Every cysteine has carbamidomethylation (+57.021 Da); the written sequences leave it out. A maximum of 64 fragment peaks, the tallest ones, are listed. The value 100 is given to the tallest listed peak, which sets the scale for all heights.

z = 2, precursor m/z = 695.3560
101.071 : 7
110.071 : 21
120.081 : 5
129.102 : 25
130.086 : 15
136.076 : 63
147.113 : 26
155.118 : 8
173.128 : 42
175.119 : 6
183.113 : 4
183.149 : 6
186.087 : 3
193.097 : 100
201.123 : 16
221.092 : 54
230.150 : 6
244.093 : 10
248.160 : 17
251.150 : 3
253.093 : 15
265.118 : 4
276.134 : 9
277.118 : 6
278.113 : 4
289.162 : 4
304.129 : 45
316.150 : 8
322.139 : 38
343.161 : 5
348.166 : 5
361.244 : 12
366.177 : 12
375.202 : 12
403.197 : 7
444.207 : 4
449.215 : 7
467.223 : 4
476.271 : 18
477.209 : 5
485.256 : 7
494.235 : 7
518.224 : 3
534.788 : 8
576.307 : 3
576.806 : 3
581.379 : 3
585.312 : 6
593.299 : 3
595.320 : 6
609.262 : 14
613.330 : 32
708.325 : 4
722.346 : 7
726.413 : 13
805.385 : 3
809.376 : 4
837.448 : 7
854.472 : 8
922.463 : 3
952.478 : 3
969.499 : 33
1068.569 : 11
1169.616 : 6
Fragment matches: 147.11 [y1]; 248.16 [y2]; 361.24 [y3]; 476.27 [y4]; 613.33 [y5]; 726.41 [y6]; 854.47 [y7]; 969.50 [y8]; 485.26 [y8++]; 1068.57 [y9]; 534.79 [y9++]; 1169.62 [y10]; 585.31 [y10++]; 221.09 [b2]; 322.14 [b3]; 129.10 [y1-H2O]; 130.09 [y1-NH3]; 230.15 [y2-H2O]; 595.32 [y5-H2O]; 837.45 [y7-NH3]; 952.48 [y8-NH3]; 576.31 [y10-H2O++]; 304.13 [b3-H2O]; 403.20 [b4-H2O]; 518.22 [b5-H2O]; 193.10 [a2]; 173.13 [internal-TV-CO]; 183.11 [internal-TV-H2O]; 201.12 [internal-TV]; 244.09 [internal-DQ]; 251.15 [internal-IH]; 253.09 [internal-HD]; 265.12 [internal-YT]; 316.15 [internal-TVD]; 343.16 [internal-VDQ]; 366.18 [internal-IHD]; 444.21 [internal-TVDQ]; 467.22 [internal-HDLT]; 494.24 [internal-DQIH]; 101.07 [imm(Q)]; 110.07 [imm(H)]; 136.08 [imm(Y)]; 576.81 [y10-H2O++ 13C]
Call: GYTVDQIHDLTK, secure, 99%
Calculated mass: 1388.6936 Da; Error: +2.8 ppm; Cleavages seen: 10 of 11

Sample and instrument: Proteolytic enzyme: trypsin. How were the spectra acquired? On Q Exactive, using HCD.